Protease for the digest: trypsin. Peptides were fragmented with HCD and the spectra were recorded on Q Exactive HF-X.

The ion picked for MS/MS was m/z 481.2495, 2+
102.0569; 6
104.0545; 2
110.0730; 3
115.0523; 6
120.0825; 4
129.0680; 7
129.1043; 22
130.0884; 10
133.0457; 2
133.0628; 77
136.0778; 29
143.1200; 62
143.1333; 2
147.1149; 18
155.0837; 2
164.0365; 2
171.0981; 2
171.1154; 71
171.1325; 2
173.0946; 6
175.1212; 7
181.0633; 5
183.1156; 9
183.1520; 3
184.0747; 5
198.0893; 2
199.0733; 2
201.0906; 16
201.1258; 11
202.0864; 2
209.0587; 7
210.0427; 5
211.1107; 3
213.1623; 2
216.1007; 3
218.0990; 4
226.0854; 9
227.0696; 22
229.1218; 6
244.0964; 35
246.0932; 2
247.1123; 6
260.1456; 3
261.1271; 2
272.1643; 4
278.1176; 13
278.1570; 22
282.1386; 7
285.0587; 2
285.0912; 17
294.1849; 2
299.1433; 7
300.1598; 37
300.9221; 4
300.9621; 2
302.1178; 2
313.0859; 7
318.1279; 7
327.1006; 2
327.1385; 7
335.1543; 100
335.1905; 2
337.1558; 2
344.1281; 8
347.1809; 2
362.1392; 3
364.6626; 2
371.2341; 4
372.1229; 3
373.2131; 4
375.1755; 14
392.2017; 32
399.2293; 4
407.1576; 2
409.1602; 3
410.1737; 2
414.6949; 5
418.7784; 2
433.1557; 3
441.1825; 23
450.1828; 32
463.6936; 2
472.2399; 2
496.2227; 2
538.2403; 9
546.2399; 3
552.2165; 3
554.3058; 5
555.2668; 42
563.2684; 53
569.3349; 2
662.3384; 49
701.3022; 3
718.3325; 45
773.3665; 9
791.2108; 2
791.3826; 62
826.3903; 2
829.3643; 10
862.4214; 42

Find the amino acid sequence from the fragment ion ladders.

In neutral form, the 2+ precursor at m/z 481.2495 has a mass of 960.484 Da.

y ladder, starting at 19.018 for water plus a proton, read from the C-terminus:
y1 175.1212: +156.1034 = R
y2 335.1543: +160.0331 = C(+57.02)
y3 450.1828: +115.0285 = D
y4 563.2684: +113.0856 = L/I
y5 662.3384: +99.0700 = V
y6 791.3826: +129.0442 = E
y7 862.4214: +71.0388 = A
Delta (MH+ - last y): 99.07 = V

b series from the N-terminal end, starting value H+ (1.007):
b2 171.1154: +170.1081 = a gap, perhaps A + V, or G + L/I
b3 300.1598: +129.0444 = E
b4 399.2293: +99.0695 = V

The matched sequence, VAEVIDC(+57.02)R, has a theoretical mass of 960.470 Da. Caveat: nothing in these steps tells L from I.

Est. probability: 0.99
Interpreted peaks:
| m/z | ion |
|---|---|
| 102.06 | imm. E |
| 133.05 | imm. C(cam) |
| 143.12 | a2 |
| 171.12 | b2 |
| 173.09 | internal AE-CO |
| 175.12 | y1 |
| 201.09 | internal AE |
| 201.13 | internal EV-CO |
| 211.11 | internal EV-H2O |
| 213.16 | internal VI |
| 229.12 | internal EV |
| 272.16 | a3 |
| 282.14 | y4++ |
| 300.16 | b3 |
| 318.13 | y2-NH3 |
| 335.15 | y2 |
| 371.23 | a4 |
| 399.23 | b4 |
| 433.16 | y3-NH3 |
| 450.18 | y3 |
| 472.24 | precursor-H2O++ |
| 546.24 | y4-NH3 |
| 563.27 | y4 |
| 662.34 | y5 |
| 773.37 | y6-H2O |
| 791.38 | y6 |
| 862.42 | y7 |